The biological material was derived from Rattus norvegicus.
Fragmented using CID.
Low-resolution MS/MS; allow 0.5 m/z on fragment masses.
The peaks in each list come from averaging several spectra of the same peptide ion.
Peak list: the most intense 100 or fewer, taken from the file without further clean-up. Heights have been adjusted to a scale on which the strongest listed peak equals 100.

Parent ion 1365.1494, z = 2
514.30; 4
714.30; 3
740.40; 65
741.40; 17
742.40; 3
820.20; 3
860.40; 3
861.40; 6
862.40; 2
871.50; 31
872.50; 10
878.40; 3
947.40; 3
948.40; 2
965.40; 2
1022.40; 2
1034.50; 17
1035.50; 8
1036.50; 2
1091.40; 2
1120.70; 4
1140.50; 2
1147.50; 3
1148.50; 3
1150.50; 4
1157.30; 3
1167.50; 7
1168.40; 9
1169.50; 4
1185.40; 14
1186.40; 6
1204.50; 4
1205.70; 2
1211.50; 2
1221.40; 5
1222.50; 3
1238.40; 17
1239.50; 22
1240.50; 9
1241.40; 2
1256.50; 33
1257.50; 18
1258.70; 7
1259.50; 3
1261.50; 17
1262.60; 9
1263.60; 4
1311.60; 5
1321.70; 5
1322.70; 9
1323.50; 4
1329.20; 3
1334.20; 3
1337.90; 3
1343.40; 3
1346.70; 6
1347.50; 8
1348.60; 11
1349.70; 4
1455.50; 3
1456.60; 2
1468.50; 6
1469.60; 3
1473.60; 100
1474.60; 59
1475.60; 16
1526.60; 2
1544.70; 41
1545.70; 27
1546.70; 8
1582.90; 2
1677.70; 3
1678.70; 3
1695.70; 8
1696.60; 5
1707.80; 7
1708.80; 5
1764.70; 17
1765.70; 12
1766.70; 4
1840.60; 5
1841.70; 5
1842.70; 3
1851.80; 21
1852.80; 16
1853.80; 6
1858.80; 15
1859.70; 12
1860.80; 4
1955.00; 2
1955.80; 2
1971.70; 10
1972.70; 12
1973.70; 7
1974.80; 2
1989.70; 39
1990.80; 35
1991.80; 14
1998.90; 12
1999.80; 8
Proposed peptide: VNFEGALFSGYAPDGGLYMPEELPR
Conf.: confident
Molecular formula: C125H181N29O38S
Calculated monoisotopic mass: 2728.2843 Da
Share of listed intensity explained: 80%
Backbone bonds with an ion: 13 of 24
Protein: Threonine synthase-like 2 (Thnsl2, Q5M7T9)
Protein positions: 13-37
Taxon: Rattus norvegicus
Peak labels:
* 1473.60 = y13
* 740.40 = y6
* 1474.60 = y13 iso1
* 1544.70 = y14
* 1989.70 = b19
* 1990.80 = b19 iso1
* 1256.50 = b12
* 871.50 = y7
* 1545.70 = y14 iso1
* 1239.50 = b12-NH3
* 1851.80 = y17
* 1257.50 = b12 iso1
* 1261.50 = y11
* 1034.50 = y8
* 741.40 = y6 iso1
* 1238.40 = b12-H2O
* 1764.70 = y16
* 1852.80 = y17 iso1
* 1858.80 = b18
* 1185.40 = b11
* 1972.70 = b19-H2O iso1
* 1765.70 = y16 iso1
* 1998.90 = y18
* 1859.70 = b18 iso1
* 1971.70 = b19-H2O
* 872.50 = y7 iso1
* 1168.40 = b11-NH3
* 1262.60 = y11 iso1
* 1240.50 = b12-NH3 iso1
* 1999.80 = y18 iso1
* 1035.50 = y8 iso1
* 1695.70 = b17
* 1167.50 = b11-H2O
* 1707.80 = y15
* 1186.40 = b11 iso1
* 861.40 = b8-NH3
* 1468.50 = b14
* 1696.60 = b17 iso1
* 1708.80 = y15 iso1
* 514.30 = y4
* 1169.50 = b11-NH3 iso1
* 1204.50 = y10
* 714.30 = b7-NH3
* 1147.50 = y9
* 878.40 = b8
* 947.40 = b9-H2O
* 1148.50 = y9 iso1
* 1469.60 = b14 iso1
* 860.40 = b8-H2O
* 1677.70 = b17-H2O
* 1526.60 = y14-H2O
* 965.40 = b9
* 862.40 = b8-NH3 iso1
* 1205.70 = y10 iso1
* 1022.40 = b10